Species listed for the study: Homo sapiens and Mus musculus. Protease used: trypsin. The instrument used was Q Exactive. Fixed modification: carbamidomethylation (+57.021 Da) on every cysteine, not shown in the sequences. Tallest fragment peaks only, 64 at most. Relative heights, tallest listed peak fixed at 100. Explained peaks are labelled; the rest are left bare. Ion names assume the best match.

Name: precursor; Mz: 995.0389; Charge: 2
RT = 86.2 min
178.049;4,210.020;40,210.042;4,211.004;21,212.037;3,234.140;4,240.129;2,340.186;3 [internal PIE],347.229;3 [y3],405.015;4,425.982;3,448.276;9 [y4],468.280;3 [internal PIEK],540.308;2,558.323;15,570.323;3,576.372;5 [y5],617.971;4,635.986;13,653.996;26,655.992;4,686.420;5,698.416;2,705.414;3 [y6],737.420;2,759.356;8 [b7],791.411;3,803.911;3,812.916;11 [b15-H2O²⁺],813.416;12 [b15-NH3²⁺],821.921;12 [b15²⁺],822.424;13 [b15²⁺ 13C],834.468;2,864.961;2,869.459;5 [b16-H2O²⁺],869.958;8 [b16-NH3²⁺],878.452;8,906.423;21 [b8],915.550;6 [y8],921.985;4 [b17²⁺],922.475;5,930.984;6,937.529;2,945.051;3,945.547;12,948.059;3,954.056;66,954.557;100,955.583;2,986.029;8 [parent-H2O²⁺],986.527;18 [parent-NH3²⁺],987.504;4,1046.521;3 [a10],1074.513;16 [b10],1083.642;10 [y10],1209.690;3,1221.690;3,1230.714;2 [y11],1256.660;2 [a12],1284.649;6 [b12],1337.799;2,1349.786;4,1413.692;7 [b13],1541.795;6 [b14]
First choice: CRVNSAAFPAPIEKTISK
Reliability: 90%
Modified residues: only the fixed ones
Molecular formula: C87H145N25O26S
Monoisotopic mass: 1988.0513 Da
Precursor mass error: +6.0 ppm
Matched intensity: 34%
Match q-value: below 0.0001
Precursor neutral mass: 1988.063 Da